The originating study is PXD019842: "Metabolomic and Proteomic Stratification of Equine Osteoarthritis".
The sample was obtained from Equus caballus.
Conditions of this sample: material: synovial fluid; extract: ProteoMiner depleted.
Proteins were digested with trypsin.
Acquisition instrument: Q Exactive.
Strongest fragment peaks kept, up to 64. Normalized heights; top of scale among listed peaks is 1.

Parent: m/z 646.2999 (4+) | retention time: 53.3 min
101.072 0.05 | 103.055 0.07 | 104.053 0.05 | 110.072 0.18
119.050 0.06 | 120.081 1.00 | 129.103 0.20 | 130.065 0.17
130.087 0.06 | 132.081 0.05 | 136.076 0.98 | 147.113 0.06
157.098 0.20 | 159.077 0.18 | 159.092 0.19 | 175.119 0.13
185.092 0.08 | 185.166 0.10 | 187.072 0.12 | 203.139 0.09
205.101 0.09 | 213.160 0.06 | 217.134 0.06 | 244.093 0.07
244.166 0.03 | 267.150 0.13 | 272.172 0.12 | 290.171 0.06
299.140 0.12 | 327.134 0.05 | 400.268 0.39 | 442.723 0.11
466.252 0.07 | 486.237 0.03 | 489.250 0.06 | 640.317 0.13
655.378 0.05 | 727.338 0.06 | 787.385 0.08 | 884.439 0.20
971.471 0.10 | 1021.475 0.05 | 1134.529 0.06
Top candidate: FFTREPQDTYYYSPFSSPH[Carbamidomethyl]R
Chance of being right: 40%
Fragment ions:
101.072	imm. Q
110.072	imm. H
120.081	imm. F
136.076	imm. Y
157.098	int(SP-CO)
175.119	y1
185.092	int(SP)
244.093	int(QD)
267.150	a2
299.140	int(YY-CO)
327.134	int(YY)
442.723	y7²⁺
466.252	y3
486.237	y8²⁺
640.317	y5
787.385	y6
884.439	y7
971.471	y8
1021.475	b8
1134.529	y9